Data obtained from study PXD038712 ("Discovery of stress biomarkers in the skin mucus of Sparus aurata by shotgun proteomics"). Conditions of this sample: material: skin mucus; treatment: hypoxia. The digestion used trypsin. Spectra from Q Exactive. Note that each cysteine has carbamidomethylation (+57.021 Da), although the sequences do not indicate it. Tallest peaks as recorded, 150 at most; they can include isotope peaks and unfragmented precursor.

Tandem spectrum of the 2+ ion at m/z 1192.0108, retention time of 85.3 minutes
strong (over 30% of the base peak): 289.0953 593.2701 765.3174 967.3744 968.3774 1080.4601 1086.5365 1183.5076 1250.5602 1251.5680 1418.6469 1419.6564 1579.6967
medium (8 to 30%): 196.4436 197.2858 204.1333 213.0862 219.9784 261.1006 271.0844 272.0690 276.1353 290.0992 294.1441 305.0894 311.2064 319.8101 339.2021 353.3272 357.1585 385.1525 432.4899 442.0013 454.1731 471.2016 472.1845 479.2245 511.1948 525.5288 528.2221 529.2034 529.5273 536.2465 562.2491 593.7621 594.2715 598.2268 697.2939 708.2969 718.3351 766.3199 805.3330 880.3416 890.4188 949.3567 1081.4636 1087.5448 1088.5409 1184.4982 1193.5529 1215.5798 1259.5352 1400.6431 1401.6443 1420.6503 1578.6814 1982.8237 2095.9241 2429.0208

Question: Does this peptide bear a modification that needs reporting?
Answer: The answer is yes: deamidation on N17.

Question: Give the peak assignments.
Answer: 479.2245 y4, 536.2465 y5, 593.2701 y6, 708.2969 y7, 765.3174 y8, 880.3416 y9, 967.3744 y10, 1080.4601 y11, 1250.5602 y13, 1418.6469 y15, 1578.6814 y16, 289.0953 b2, 805.3330 b7, 949.3567 y10-H2O, 1400.6431 y15-H2O, 271.0844 b2-H2O, 272.0690 b2-NH3, 385.1525 b3-NH3, 471.2016 b4-H2O, 472.1845 b4-NH3, 528.2221 b5-H2O, 529.2034 b5-NH3, 261.1006 a2, 1183.5076 precursor-NH3++, 305.0894 internal SGC, 339.2021 internal PAGL, 357.1585 internal VCP, 290.0992 b2 iso1, 594.2715 y6 iso1, 766.3199 y8 iso1, 968.3774 y10 iso1, 1081.4636 y11 iso1, 1251.5680 y13 iso1, 1401.6443 y15-H2O iso1, 1419.6564 y15 iso1, 1420.6503 y15 iso2, 1579.6967 y16 iso1

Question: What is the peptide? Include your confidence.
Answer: QCISGCVCPAGLLSDGN[Deamidated]GGCTAK, probability 99%

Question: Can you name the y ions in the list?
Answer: y4, y5, y6, y7, y8, y9, y10, y11, y13, y15 and y16.